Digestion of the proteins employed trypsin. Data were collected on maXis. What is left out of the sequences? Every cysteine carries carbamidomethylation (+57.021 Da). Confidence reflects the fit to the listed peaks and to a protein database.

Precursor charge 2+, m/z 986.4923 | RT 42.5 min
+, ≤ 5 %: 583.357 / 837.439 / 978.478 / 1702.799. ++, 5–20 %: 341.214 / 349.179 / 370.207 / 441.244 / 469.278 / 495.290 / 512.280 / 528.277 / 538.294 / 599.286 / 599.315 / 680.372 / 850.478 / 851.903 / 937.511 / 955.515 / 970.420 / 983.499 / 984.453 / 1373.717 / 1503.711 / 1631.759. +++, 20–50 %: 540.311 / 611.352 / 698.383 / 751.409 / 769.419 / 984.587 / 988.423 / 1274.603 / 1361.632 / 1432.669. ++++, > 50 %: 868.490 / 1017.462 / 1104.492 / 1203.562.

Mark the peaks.
- 341.214: b4
- 349.179: y3
- 469.278: b6
- 540.311: b7
- 583.357: a8
- 599.286: y5
- 611.352: b8
- 680.372: b9-H2O
- 698.383: b9
- 751.409: b10-H2O
- 769.419: b10
- 850.478: b11-H2O
- 851.903: y18++
- 868.490: b11
- 937.511: b12-H2O
- 955.515: b12
- 1017.462: y9
- 1104.492: y10
- 1203.562: y11
- 1274.603: y12
- 1361.632: y13
- 1373.717: b16
- 1432.669: y14
- 1503.711: y15
- 1631.759: y17
- 1702.799: y18

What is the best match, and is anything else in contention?
VAVAGAAASAVSPSSFSYSSR (prob. 99%)

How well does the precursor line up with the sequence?
With a calculated m/z of 986.4922, the error comes to +0.1 ppm.

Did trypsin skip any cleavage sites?
No.